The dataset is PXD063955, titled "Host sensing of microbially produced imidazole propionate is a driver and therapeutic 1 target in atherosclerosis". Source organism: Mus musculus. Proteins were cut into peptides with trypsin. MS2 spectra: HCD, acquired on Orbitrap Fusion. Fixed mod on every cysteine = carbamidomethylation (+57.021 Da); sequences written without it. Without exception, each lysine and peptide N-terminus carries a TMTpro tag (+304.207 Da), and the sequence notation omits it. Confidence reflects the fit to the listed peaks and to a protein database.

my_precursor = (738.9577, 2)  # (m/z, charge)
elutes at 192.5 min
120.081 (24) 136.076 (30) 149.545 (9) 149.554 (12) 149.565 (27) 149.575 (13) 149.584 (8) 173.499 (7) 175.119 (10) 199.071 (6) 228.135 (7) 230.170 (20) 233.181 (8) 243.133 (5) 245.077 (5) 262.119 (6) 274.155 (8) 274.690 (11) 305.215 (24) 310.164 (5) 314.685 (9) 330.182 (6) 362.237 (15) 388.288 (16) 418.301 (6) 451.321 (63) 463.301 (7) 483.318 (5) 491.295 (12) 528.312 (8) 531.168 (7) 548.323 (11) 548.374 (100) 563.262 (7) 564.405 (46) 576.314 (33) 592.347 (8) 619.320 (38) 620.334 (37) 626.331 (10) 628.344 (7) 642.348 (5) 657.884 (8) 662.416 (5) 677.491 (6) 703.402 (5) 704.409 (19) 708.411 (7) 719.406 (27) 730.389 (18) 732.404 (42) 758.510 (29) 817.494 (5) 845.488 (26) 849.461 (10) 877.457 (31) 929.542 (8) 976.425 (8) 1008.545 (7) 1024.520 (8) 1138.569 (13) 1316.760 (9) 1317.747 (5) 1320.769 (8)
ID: WEVPLPK - good, 95%
Modifications: only the fixed ones; Formula: C59[13C]14H115N11[15N]4O16; Monoisotopic mass: 1475.8997 Da; Error: +0.8 ppm; Cleavages seen: 5 of 6; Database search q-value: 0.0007; Source protein: Ribosome biogenesis protein NSA2 homolog (Nsa2, Q9CR47); Position in protein: 117-123; Species: Mus musculus; Observed mass: 1475.901 Da; Residues the ladder does not order: P4-L5
Explained peaks: [(305.215, "cleaved tag"), (451.321, "y1+"), (463.301, "a1+"), (491.295, "b1+"), (548.374, "y2+"), (592.347, "a2+"), (620.334, "b2+"), (719.406, "b3+"), (758.510, "y4+"), (929.542, "b5+")]